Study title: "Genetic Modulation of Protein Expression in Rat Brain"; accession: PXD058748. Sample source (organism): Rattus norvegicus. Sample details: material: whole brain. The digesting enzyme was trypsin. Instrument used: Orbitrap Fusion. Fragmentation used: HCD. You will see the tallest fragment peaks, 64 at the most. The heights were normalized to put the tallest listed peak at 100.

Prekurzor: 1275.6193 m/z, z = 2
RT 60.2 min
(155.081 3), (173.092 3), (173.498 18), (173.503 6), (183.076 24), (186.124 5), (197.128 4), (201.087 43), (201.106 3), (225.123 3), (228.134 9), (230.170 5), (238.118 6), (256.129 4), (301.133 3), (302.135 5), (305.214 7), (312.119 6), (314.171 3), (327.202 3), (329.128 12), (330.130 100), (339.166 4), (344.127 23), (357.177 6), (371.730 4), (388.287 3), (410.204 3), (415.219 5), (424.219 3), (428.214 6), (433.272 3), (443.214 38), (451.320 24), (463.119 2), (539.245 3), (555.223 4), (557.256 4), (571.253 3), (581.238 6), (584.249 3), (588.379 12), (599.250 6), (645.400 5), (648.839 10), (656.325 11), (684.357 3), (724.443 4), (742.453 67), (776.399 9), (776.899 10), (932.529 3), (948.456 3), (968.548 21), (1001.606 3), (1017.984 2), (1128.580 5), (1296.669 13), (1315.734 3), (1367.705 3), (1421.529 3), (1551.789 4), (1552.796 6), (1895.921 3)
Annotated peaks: int PG (155.081) | a2 (173.092) | b2-H2O (183.076) | int VP (197.128) | b2 (201.087) | int LN (228.134) | int PSA-H2O (238.118) | int PSA (256.129) | a3 (302.135) | cleaved tag (305.214) | b3-H2O (312.119) | int AEL (314.171) | int LNV (327.202) | int PAC[Carbamidomethyl] (329.128) | b3 (330.130) | int ELN-H2O (339.166) | int PMD (344.127) | int ELN (357.177) | a4 (415.219) | int PSAPA (424.219) | int AELN (428.214) | b4 (443.214) | y1 (451.320) | b5-H2O (539.245) | int PAC[Carbamidomethyl]PE (555.223) | b5 (557.256) | int PSAPAC[Carbamidomethyl] (584.249) | y2 (588.379) | int PMDPSA (599.250) | y3 (645.400) | b6 (656.325) | y10^2 (684.357) | y4-H2O (724.443) | y4 (742.453) | y12^2 (776.399) | y12^2 isotope (776.899) | y6 (968.548) | y7 (1128.580) | y9 (1296.669) | y10 (1367.705) | y12 (1551.789) | y12 isotope (1552.796)
Assignment: [Acetyl]-SAELNVPMDPSAPAC[Carbamidomethyl]PEPGHK[TMTpro] (0.99)
Modified residues: acetylation on the N-terminus, carbamidomethylation on C15 and a TMTpro tag on K21; Chemical formula: C103[13C]7H173N27[15N]2O36S2; Theoretical neutral mass: 2549.2215 Da; Error: +1.0 ppm; Explained intensity: 85%; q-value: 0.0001; Measured neutral mass: 2549.224 Da; Order taken from the database: S1-A2, P7-D9, P10-S11, P13-A14, P16-E17